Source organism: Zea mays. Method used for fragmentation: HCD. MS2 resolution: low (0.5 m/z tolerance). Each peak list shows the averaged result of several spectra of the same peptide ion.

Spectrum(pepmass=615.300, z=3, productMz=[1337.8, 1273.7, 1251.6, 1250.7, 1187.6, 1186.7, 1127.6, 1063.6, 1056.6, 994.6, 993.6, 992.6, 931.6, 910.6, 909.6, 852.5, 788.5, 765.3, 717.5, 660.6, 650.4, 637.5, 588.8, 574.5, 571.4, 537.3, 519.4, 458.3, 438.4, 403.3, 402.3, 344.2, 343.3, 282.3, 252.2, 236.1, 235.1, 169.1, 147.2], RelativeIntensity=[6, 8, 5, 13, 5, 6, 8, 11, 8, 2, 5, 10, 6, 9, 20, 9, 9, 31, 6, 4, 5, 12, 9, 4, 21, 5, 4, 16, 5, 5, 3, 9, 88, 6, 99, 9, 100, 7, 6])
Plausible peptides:
1. NHPASPLAM[+15.9949]GSGHIDPAR (prob. 0.99)
PTMs: oxidation on M9
Elemental formula: C77H122N26O25S
Calculated monoisotopic mass: 1842.8795 Da
Explained intensity: 80%
Bonds covered: 10 of 17
Residues whose order the peaks leave open: N1-H2, P3-S5, P6-L7, G12-H13, P16-R18
Identified fragments:
b2-17	235.1
b2	252.2
y3	343.3
b4-18	402.3
b4-17	403.3
y4	458.3
y5	571.4
b13^2	637.5
y13-18^2	660.6
b7	717.5
y7	765.3
b8	788.5
y8	852.5
y9	909.6
y9 isotope	910.6
b10	992.6
b10 isotope	993.6
y10	1056.6
y11	1127.6
b13	1273.7
y13	1337.8